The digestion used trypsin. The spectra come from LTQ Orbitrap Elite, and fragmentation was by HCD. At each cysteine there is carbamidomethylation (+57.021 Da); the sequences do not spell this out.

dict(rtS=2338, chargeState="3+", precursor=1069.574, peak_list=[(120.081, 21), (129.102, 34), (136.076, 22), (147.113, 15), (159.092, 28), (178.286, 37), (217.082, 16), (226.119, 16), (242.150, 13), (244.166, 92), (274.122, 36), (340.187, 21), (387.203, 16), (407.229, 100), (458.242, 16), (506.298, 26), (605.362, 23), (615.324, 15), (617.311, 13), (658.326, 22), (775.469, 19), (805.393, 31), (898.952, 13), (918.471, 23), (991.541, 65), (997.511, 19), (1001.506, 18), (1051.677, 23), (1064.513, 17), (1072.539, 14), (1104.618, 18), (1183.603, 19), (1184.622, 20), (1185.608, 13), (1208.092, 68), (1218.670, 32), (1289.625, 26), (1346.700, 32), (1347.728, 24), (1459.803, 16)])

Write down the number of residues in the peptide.
Residue count: 29.

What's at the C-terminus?
Lysine, written K.

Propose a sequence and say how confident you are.
ICLAEAFLTADTILNTLQNISEGLVVYPK
Confidence in the match: secure, 99%

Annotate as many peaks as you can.
147.113 -> y1 +K, 244.166 -> y2 +P, 407.229 -> y3 +Y, 506.298 -> y4 +V, 605.362 -> y5 +V, 775.469 -> y7 +GL, 991.541 -> y9 +SE, 1104.618 -> y10 +I, 1218.670 -> y11 +N, 1459.803 -> y13 +LQ, 274.122 -> b2 +IC, 387.203 -> b3 +L, 458.242 -> b4 +A, 658.326 -> b6 +EA, 805.393 -> b7 +F, 918.471 -> b8 +L, 129.102 -> y1-18, 1001.506 -> b9-18, 1072.539 -> b10-18, 217.082 -> internal DT, 242.150 -> internal LQ, 120.081 -> Imm-F, 136.076 -> Imm-Y

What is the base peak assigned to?
m/z 407.229 = y3; the last 3 residues (YPK), charge 1+.

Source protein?
Adenylosuccinate lyase (Adsl, P54822), residues 339 to 367.

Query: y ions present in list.
y1, y2, y3, y4, y5, y7, y9, y10, y11 and y13.

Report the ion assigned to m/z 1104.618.
That's y10 at m/z 1104.618, in other words the last 10 residues (ISEGLVVYPK), charge 1+.